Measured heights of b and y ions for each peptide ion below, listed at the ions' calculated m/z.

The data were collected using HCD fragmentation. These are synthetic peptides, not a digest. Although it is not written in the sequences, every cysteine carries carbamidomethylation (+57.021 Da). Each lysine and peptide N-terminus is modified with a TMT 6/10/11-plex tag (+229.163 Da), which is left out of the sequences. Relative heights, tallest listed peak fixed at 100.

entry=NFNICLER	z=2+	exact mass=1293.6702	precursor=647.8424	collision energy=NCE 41
# Mass, norm. int., assignment
175.119, 100, y1
304.162, 8, y2
344.213, 40, b1
417.246, 7, y3
491.282, 30, b2
577.276, 7, y4
605.324, 97, b3
718.409, 38, b4
804.403, 10, y6
878.439, 22, b5
951.472, 11, y7
991.523, 3, b6
//

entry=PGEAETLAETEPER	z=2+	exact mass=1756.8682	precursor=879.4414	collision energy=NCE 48
# Mass, norm. int., assignment
175.119, 100, y1
304.162, 5, y2
384.244, 19, b2
401.214, 78, y3
513.287, 45, b3
530.257, 6, y4
584.324, 25, b4
631.305, 14, y5
713.367, 37, b5
760.347, 2, y6
814.414, 30, b6
831.384, 3, y7
927.498, 9, b7
944.468, 3, y8
998.536, 6, b8
1045.516, 3, y9
1127.578, 2, b9
1245.596, 2, y11
//

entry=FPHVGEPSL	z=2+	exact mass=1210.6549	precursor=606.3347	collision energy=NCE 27
# Mass, norm. int., assignment
110.071, 2, imm. H
219.134, 7, y2
316.187, 100, y3
355.713, 6, b4++
377.239, 8, b1
384.224, 8, b5++
445.229, 2, y4
448.745, 65, b6++
474.291, 2, b2
497.271, 19, b7++
502.251, 3, y5
540.787, 20, b8++
601.319, 7, y6
611.350, 26, b3
710.419, 19, b4
767.440, 6, b5
835.431, 2, y8
896.483, 58, b6
//

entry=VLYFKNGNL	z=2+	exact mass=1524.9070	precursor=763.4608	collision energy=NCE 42
# Mass, norm. int., assignment
329.239, 100, b1
442.323, 72, b2
555.360, 7, b5++
605.386, 58, b3
612.381, 8, b6++
640.892, 3, b7++
697.913, 4, b8++
752.454, 18, b4
774.467, 17, y5
921.536, 16, y6
1084.599, 15, y7
1197.683, 9, y8
//

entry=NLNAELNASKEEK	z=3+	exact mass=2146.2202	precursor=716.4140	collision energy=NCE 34
# Mass, norm. int., assignment
344.213, 100, b1
376.276, 61, y1
457.297, 35, b2
496.313, 12, y4++
505.318, 35, y2
539.829, 23, y5++
571.340, 55, b3
575.348, 13, y6++
632.369, 16, y7++
634.361, 41, y3
642.377, 34, b4
688.911, 20, y8++
753.432, 14, y9++
771.420, 68, b5
788.951, 11, y10++
845.972, 20, y11++
884.504, 27, b6
902.514, 14, y12++
998.547, 31, b7
1069.584, 11, b8
1078.651, 24, y5
1149.688, 14, y6
1376.815, 11, y8
//